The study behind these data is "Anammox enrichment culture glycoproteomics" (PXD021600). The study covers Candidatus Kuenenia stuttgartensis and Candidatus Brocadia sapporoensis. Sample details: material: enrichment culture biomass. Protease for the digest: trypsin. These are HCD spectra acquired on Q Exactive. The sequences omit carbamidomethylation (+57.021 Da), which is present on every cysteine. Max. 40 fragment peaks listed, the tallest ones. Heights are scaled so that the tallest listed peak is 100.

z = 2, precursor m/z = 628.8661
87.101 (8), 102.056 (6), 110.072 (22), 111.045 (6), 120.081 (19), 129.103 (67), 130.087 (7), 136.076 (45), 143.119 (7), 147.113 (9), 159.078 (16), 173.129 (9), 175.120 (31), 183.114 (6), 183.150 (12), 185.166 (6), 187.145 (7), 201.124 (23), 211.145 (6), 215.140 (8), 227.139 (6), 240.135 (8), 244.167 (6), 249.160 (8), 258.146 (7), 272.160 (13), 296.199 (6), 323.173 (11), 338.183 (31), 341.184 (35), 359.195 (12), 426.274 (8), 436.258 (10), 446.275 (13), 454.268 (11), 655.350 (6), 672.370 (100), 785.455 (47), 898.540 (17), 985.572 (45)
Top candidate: TGISILPETVAR
Assignment confidence: 99%
Other possibilities: n/a
Mods: none
Formula: C55H97N15O18
Share of listed intensity explained: 59%
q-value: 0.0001
From protein: 4-hydroxy-tetrahydrodipicolinate synthase (dapA, Q1PYF4)
Species: Kuenenia stuttgartiensis
Precursor neutral mass: 1255.718 Da
Fragment ions:
672.37,y6
785.46,y7
985.57,y9
341.18,b4-H2O
175.12,y1
201.12,int IS
898.54,y8
159.08,b2
446.28,y4
272.16,b3
183.15,int LP-CO
359.20,b4
454.27,b5-H2O
173.13,int IS-CO
240.14,int GIS-H2O
258.15,int GIS
102.06,Imm-E
183.11,int IS-H2O
211.15,int LP
655.35,y6-NH3
244.17,a3